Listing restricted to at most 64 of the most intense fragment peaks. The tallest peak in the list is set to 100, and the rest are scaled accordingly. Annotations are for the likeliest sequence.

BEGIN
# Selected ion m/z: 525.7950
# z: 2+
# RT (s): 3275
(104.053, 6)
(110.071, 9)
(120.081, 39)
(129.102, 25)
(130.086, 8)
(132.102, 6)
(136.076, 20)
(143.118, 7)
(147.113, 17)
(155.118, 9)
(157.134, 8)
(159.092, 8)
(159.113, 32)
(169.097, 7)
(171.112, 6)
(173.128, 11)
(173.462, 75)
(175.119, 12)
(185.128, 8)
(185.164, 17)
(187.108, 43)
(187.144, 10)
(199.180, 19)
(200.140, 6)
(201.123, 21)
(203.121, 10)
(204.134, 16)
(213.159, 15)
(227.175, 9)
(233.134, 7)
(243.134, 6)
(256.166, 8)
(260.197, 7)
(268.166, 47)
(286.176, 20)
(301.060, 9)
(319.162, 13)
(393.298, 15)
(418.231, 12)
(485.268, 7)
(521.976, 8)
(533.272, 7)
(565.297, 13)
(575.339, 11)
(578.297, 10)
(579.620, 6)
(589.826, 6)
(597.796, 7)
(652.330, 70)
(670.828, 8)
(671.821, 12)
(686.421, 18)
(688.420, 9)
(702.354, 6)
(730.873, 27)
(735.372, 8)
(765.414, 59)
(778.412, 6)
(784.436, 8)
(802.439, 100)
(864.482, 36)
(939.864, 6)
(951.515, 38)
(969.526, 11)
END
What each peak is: y1 +K at 147.11, y2 +G at 204.13, y3 +D at 319.16, y4 +V at 418.23, y5 +F at 565.30, y6 +S at 652.33, y7 +L at 765.41, y8 +V at 864.48, y9 +S at 951.52, b2 +VS at 187.11, b3 +V at 286.18, y1-H2O at 129.10, y1-NH3 at 130.09, b2-H2O at 169.10, b3-H2O at 268.17, a2 at 159.11, int. LS-CO at 173.13, int. VL-CO at 185.16, int. LS at 201.12, int. VL at 213.16, Imm-F at 120.08
Hits: {"VSVLSFVDGK": "99%"}
Modifications: none
Theoretical neutral mass: 1049.5757 Da
Precursor neutral mass: 1049.575 Da
Peptide ends: one end was not made by the enzyme

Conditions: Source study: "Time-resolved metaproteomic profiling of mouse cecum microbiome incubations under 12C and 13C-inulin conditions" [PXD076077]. Digest: trypsin. Fragmentation was carried out by HCD, with Orbitrap Fusion as the instrument.